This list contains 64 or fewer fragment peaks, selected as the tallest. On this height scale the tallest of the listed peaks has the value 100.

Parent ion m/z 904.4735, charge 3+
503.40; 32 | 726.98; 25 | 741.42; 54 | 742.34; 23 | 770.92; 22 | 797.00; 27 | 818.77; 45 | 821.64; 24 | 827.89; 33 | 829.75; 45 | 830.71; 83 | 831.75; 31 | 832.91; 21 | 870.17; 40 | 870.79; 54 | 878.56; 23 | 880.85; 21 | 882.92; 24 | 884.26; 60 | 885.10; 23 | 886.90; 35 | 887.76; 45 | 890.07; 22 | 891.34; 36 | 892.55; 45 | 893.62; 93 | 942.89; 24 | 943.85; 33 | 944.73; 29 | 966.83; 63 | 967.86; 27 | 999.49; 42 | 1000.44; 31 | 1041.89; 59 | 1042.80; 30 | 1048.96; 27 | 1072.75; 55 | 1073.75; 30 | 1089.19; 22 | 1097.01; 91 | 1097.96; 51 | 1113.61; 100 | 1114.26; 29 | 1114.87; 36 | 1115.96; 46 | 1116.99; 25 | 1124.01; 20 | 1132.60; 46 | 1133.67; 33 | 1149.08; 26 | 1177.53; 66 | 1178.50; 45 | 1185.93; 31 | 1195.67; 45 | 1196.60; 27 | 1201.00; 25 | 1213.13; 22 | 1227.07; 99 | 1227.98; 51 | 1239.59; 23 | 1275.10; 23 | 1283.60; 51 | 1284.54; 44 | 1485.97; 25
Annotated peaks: y_8 829.75, y_9 +H 966.83, b_7 830.71, b_8 +L 943.85, b_9 +E 1072.75, b_10 +I 1185.93, b_13 +AND 1485.97, b_17++ 999.49, b_18++ +V 1048.96, b_21++ +EAG 1177.53, b_23++ +VL 1283.60, y_11 or b_22++ 1227.07, b_7 iso1 831.75, y_9 iso1 967.86, b_9 iso1 1073.75
Candidates, best first:
  TTNRDELLEIANDLFHNVEAGVLK, 99%
PTMs: none; Chemical formula: C118H191N33O40; Precursor error: +2.2 ppm; Matched intensity: 28%; Backbone bonds with an ion: 11 of 23; Order not fixed by the main ion series: T1-L7, A11-D13, L14-F15, E19-G21, V22-L23

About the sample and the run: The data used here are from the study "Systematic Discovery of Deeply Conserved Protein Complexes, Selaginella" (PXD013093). Derived from Selaginella moellendorffii. Sample details: run type: fraction series; material: green tissue; extract: native protein extract, size exclusion chromatography; fraction: SEC fraction 26. The enzyme used for digestion was trypsin. Source instrument: Orbitrap Fusion Lumos. Low-resolution MS/MS; allow 0.5 m/z on fragment masses.